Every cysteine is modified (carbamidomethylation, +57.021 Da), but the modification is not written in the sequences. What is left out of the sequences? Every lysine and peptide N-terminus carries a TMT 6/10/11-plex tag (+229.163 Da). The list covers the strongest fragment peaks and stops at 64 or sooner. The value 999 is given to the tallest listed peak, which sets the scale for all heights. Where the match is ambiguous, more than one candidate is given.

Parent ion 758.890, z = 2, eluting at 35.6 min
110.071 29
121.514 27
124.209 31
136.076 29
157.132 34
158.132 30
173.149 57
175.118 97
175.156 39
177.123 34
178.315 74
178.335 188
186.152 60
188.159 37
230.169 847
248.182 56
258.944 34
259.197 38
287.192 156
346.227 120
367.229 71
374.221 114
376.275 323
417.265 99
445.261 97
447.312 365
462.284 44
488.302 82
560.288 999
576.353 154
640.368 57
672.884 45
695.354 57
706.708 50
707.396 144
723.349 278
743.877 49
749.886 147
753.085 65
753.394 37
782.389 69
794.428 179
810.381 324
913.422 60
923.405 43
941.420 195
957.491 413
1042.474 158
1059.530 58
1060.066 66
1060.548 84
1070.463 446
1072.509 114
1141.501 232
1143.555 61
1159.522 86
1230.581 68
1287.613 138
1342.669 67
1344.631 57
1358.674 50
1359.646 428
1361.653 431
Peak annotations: 376.275 -> y1 +K | 447.312 -> y2 +A | 576.353 -> y3 +E | 707.396 -> y4 +M | 794.428 -> y5 +S | 957.491 -> y6 +Y | 1072.509 -> y7 +D | 1143.555 -> y8 +A | 1230.581 -> y9 +S | 287.192 -> b1 +G | 374.221 -> b2 +S | 445.261 -> b3 +A | 560.288 -> b4 +D | 723.349 -> b5 +Y | 810.381 -> b6 +S | 941.420 -> b7 +M | 1070.463 -> b8 +E | 1141.501 -> b9 +A | 923.405 -> b7-H2O | 259.197 -> a1 | 346.227 -> a2 | 417.265 -> a3 | 695.354 -> a5 | 782.389 -> a6 | 913.422 -> a7 | 1042.474 -> a8 | 749.886 -> precursor-H2O++ | 136.076 -> immonium Y | 230.169 -> tag ion
Proposed peptide: GSADYSMEAK
Estimated confidence: 0.99
Modifications: only the fixed ones
Molecular formula: C59[13C]8H107N13[15N]2O22S
Theoretical neutral mass: 1515.7645 Da
Intensity explained: 69%
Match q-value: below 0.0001
Species: Homo sapiens
Observed mass: 1515.765 Da

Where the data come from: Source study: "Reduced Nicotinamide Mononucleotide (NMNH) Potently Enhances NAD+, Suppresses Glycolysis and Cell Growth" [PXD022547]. The sample was taken from Homo sapiens. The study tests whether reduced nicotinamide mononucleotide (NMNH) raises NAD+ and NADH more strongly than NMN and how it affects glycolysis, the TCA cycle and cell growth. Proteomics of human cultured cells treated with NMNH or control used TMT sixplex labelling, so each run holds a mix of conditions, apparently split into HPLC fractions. Recorded for this sample: material: cultured cells. The enzyme used for digestion was trypsin. Setup: Orbitrap Fusion Lumos, HCD.